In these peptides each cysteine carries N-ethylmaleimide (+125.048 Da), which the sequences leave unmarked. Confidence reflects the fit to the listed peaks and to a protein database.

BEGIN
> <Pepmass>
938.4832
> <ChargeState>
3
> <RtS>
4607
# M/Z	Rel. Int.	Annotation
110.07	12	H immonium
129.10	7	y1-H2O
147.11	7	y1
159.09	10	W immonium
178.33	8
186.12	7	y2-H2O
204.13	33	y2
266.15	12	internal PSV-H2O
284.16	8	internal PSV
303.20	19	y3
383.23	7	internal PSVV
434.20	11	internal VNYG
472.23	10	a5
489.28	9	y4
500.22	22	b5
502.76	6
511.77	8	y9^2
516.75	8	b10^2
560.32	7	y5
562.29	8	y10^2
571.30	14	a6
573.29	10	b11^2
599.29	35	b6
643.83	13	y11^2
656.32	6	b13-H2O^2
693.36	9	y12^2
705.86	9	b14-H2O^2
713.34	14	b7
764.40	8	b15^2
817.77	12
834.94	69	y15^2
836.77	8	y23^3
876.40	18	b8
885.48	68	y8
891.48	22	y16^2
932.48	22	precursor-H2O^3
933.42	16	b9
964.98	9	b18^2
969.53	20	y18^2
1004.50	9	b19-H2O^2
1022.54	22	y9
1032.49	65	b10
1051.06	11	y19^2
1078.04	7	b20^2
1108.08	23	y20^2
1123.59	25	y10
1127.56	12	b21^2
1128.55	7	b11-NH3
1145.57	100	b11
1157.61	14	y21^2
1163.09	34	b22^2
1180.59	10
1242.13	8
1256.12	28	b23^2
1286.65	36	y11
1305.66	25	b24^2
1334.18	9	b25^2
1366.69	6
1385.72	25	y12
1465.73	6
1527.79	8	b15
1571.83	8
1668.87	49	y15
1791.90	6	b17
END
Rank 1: TGFGHVNYGVIPSVVYTHPEVAWVGK
P(correct): 99%
Alternative assignments: none in contention
Modifications: none
Formula: C133H193N33O35
Theoretical neutral mass: 2812.4337 Da
Matched intensity: 94%
Cleavages seen: 19 of 25
Order taken from the database: T1-F3, G4-H5, P12-V14, P19-E20

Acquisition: The study covers Yarrowia lipolytica and Rhodotorula toruloides. Conditions of this sample: strain: IFO0880; material: cells; method: label-free data-dependent acquisition, Orbitrap Fusion Lumos. Protease: trypsin. Dissociation method: HCD.